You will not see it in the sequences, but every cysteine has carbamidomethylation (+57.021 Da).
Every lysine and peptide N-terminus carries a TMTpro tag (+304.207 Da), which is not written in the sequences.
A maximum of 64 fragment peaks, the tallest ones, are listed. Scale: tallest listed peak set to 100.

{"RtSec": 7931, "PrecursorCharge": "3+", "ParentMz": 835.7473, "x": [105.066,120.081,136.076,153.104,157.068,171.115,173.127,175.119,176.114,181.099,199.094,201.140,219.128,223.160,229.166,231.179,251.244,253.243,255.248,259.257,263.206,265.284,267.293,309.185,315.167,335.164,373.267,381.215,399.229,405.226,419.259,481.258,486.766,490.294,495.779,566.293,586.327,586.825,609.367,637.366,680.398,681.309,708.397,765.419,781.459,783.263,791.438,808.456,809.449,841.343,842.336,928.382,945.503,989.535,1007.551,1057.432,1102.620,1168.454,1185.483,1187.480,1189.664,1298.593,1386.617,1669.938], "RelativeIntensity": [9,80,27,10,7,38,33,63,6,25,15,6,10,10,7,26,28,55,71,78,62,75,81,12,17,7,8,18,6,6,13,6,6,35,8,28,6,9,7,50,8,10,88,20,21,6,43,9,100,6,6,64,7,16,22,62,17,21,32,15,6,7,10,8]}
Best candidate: NAFATPTISLQESCDYLDR 99%
PTMs: only the fixed ones
Calculated monoisotopic mass: 2504.2178 Da
Mass error: +0.9 ppm
Backbone bonds with an ion: 14 of 18
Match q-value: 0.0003
From protein: Transcription elongation factor SPT6 (Supt6h, G3IGH6)
Residues: 322-340
Precursor neutral mass: 2504.220 Da
Fragment matches:
- 120.081: Imm-F
- 136.076: Imm-Y
- 175.119: y1
- 419.259: b1
- 490.294: b2
- 566.293: y4
- 609.367: a3
- 637.366: b3
- 681.309: y5
- 708.397: b4
- 791.438: b5-18
- 809.449: b5
- 841.343: y6
- 928.382: y7
- 989.535: b7-18
- 1007.551: b7
- 1057.432: y8
- 1102.620: b8-18
- 1168.454: y9-17
- 1185.483: y9
- 1189.664: b9-18
- 1298.593: y10

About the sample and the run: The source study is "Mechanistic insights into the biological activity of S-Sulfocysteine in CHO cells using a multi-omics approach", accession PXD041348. The sample analysed here came from Cricetulus griseus. Conditions of this sample: run type: fraction series; strain: CHO-K1 GS; material: cells; extract: tryptic peptides, high pH reversed-phase fraction; fraction: fraction 2. Enzyme: trypsin. The data come from timsTOF Pro.